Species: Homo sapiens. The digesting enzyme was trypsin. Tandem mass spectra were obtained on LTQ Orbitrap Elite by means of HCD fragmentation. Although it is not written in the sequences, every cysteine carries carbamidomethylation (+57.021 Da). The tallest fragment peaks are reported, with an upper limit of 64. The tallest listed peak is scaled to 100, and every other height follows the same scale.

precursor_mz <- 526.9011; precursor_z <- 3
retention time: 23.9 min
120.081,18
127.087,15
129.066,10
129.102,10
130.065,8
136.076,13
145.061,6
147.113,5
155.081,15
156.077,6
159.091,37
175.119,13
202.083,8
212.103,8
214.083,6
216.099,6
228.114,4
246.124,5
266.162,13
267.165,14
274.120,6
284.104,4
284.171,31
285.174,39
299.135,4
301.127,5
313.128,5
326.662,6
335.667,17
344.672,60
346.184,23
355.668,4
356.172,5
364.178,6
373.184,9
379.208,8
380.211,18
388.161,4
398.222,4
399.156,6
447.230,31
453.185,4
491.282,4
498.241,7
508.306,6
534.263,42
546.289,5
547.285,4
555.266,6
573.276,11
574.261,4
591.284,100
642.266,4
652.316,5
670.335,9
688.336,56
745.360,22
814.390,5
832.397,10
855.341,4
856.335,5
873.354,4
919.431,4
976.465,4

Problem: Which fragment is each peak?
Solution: {"y1 +R": 175.119, "y3 +GN": 346.184, "y4 +T": 447.230, "y5 +S": 534.263, "y6 +G": 591.284, "y7 +P": 688.336, "y7 2+": 344.672, "y8 +G": 745.360, "y8 2+": 373.184, "y9 +S": 832.397, "y10 +S": 919.431, "b2 +AG": 129.066, "b3 +S": 216.099, "y6-H2O": 573.276, "y6-NH3": 574.261, "y7-H2O 2+": 335.667, "y8-H2O 2+": 364.178, "b7-H2O": 642.266, "b10-H2O": 873.354, "GP-CO internal": 127.087, "GS internal": 145.061, "GP internal": 155.081, "NS internal": 202.083, "GPG internal": 212.103, "SW-CO internal": 246.124, "SW internal": 274.120, "SGPG internal": 299.135, "WN internal": 301.127, "SWN internal": 388.161, "Imm-W": 159.091}

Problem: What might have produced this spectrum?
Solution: AGSWNSGSSGPGSTGNR [confident]

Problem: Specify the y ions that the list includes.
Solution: y1, y3, y4, y5, y6, y7, y8, y9 and y10.

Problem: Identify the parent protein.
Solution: Fibrinogen alpha chain (FGA, P02671), residues 292 to 308.